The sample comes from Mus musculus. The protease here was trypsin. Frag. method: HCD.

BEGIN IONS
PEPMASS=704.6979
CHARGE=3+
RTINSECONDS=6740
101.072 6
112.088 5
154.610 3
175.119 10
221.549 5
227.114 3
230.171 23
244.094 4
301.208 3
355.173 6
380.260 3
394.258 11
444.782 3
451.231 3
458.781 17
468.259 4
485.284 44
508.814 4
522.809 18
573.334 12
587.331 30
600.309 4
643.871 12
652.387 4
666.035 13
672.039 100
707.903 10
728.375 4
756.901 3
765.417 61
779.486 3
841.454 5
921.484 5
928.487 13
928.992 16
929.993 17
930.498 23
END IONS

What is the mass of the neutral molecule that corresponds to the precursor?
The m/z less the proton mass (1.00728), all multiplied by 3, is 2111.072 Da.

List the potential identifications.
(tmt)-AK(tmt)EEQELQDIQS(ph)R, very strong, 99%

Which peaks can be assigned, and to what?
m/z 101.072: Q immonium
m/z 112.088: R-17 immonium
m/z 175.119: y1
m/z 230.171: tag ion
m/z 244.094: internal QD
m/z 301.208: b1
m/z 394.258: b3(2+)
m/z 458.781: b4(2+)
m/z 485.284: y4-98
m/z 522.809: b5(2+)
m/z 587.331: b6(2+)
m/z 600.309: y5-98
m/z 643.871: b7(2+)
m/z 672.039: precursor-98(3+)
m/z 707.903: b8(2+)
m/z 728.375: y6-98
m/z 756.901: b9-17(2+)
m/z 765.417: b9(2+)
m/z 841.454: y7-98

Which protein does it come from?
Neuronal membrane glycoprotein M6-b (Gpm6b, P35803), residues 307 to 319.